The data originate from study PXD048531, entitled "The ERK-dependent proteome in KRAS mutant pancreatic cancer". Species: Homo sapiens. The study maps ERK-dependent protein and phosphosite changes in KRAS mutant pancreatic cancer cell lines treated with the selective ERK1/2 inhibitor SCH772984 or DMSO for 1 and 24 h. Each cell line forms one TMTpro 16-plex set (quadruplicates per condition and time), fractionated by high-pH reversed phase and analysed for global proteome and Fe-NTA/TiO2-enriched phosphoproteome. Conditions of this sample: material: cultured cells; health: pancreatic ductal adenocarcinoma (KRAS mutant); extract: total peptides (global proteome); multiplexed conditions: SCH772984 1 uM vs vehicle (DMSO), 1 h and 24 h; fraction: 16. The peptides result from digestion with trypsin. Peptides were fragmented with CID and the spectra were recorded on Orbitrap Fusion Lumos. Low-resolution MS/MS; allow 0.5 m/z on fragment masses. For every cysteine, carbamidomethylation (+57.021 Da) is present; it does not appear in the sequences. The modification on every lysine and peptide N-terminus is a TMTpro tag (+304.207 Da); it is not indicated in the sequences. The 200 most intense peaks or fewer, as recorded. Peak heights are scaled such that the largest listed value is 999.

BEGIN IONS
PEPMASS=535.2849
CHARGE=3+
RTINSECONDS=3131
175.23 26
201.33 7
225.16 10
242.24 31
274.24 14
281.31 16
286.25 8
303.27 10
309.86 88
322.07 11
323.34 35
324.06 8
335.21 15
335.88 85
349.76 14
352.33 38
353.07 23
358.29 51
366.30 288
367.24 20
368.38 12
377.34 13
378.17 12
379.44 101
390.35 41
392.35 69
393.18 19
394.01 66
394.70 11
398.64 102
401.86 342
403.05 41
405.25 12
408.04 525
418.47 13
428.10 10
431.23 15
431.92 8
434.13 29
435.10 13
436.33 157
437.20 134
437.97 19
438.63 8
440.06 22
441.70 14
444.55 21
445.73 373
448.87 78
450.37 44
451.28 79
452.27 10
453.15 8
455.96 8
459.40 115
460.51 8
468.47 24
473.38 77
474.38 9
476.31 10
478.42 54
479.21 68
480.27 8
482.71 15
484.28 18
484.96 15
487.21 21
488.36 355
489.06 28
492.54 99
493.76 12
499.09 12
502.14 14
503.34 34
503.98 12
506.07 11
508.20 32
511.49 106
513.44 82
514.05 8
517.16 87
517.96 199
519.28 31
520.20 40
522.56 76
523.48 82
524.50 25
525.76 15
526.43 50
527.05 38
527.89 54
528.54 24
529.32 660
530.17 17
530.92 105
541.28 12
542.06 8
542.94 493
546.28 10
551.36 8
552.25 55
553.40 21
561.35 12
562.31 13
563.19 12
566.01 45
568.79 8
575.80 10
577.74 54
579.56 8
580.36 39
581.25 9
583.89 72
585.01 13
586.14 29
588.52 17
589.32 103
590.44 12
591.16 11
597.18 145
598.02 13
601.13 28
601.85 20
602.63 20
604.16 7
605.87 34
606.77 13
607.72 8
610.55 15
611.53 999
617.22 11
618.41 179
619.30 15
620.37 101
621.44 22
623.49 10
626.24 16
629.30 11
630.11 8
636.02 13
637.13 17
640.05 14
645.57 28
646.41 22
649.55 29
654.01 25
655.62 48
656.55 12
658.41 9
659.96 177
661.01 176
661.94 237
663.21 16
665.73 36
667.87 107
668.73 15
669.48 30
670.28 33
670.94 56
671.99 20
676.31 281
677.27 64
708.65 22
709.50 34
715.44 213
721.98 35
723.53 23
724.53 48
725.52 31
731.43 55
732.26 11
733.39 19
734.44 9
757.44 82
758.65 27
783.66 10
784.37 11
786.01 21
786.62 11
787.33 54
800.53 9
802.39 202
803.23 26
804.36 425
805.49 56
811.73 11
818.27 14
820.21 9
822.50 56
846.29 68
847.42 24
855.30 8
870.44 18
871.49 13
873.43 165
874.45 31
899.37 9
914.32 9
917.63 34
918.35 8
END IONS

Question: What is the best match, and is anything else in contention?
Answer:
#1 QQGLASYDYVR | near certain, 99%

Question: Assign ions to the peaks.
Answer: 175.23 (y1); 309.86 (b3^2+); 401.86 (y6^2+ or b5^2+); 436.33 (b6-H2O^2+); 445.73 (b6^2+); 513.44 (y9-H2O^2+); 517.96 (b7-H2O^2+); 529.32 (parent-H2O^3+); 552.25 (y4); 553.40 (y4 iso1); 618.41 (b3); 619.30 (b3 iso1); 715.44 (y5 or b10^2+); 731.43 (b4); 732.26 (b4 iso1); 802.39 (y6 or b5); 873.43 (y7); 874.45 (y7 iso1)

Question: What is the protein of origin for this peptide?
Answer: Plectin (PLEC, Q15149), residues 3771 to 3781.

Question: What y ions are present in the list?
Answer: y1, y4 and y7.

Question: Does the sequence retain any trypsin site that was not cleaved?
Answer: There are none.

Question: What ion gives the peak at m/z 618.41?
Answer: The peak at m/z 618.41 is the ion b3, which here means the first 3 residues (QQG), charge 1+.